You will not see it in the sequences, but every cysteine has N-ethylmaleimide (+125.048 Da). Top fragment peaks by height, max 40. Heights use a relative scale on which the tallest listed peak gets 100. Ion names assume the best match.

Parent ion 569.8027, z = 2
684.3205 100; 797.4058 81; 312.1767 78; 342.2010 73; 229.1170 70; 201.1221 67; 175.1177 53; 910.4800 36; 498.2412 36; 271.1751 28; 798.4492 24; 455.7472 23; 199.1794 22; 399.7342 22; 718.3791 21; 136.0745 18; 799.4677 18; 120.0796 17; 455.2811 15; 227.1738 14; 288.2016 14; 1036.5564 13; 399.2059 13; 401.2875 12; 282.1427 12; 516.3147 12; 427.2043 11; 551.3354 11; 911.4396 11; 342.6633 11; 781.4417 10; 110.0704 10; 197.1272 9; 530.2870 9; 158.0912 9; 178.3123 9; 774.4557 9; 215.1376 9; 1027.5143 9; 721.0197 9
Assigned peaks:
m/z 175.1177: y1
m/z 312.1767: y2
m/z 427.2043: y3
m/z 498.2412: y4
m/z 684.3205: y5
m/z 342.6633: y5 2+
m/z 797.4058: y6
m/z 399.2059: y6 2+
m/z 910.4800: y7
m/z 455.7472: y7 2+
m/z 229.1170: b2
m/z 342.2010: b3
m/z 455.2811: b4
m/z 158.0912: y1-NH3
m/z 201.1221: a2
m/z 199.1794: internal II-CO
m/z 227.1738: internal II
m/z 110.0704: H immonium
Best hit: DIILWADHR
Confidence: near certain, 99%
Mods: none
Theoretical neutral mass: 1137.5931 Da
Mass error: -2.0 ppm
Matched intensity: 70%

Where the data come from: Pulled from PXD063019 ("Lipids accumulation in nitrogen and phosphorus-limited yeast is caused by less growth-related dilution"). Species in the dataset: Yarrowia lipolytica and Rhodotorula toruloides. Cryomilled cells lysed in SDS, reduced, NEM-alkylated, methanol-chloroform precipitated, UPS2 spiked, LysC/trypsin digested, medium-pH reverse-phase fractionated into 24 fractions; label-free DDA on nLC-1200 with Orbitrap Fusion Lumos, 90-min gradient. Recorded for this sample: strain: IFO0880; material: cells; method: label-free data-dependent acquisition, Orbitrap Fusion Lumos. For digestion, trypsin was used. Fragmentation method: HCD.